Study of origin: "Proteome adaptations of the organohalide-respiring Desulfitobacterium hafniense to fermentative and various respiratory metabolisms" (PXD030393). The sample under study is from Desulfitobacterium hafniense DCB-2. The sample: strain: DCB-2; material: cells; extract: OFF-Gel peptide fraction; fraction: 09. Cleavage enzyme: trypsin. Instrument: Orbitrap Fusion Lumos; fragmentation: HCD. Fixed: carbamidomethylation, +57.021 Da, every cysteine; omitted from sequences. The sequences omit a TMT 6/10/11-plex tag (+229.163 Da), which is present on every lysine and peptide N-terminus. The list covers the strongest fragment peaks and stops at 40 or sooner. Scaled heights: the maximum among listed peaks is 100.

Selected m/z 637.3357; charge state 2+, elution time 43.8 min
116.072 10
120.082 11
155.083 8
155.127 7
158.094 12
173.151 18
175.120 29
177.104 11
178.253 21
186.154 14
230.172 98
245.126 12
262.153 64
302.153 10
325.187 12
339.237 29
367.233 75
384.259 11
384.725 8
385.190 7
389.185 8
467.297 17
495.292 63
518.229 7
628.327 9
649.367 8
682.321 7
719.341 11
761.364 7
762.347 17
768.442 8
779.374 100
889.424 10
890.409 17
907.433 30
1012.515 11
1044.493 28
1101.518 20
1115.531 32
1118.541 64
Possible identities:
1. HQPGFSESR: very strong
Elemental formula: C52[13C]4H85N16[15N]O17
Calculated monoisotopic mass: 1272.6414 Da
Source protein: FAD dependent oxidoreductase (Dhaf_3145, B8G1B5)
Order not shown by the fragments: F5-E7
Fragment ions: 175.12 = y1, 262.15 = y2, 682.32 = y6, 779.37 = y7, 907.43 = y8, 367.23 = b1, 495.29 = b2, 649.37 = b4, 325.19 = b4(2+), 1012.52 = b7, 158.09 = y1-NH3, 245.13 = y2-NH3, 761.36 = y7-H2O, 762.35 = y7-NH3, 889.42 = y8-H2O, 890.41 = y8-NH3, 339.24 = a1, 467.30 = a2, 628.33 = parent-H2O(2+), 155.08 = internal-PG, 302.15 = internal-PGF, 389.19 = internal-PGFS, 518.23 = internal-PGFSE, 120.08 = imm(F), 230.17 = tag ion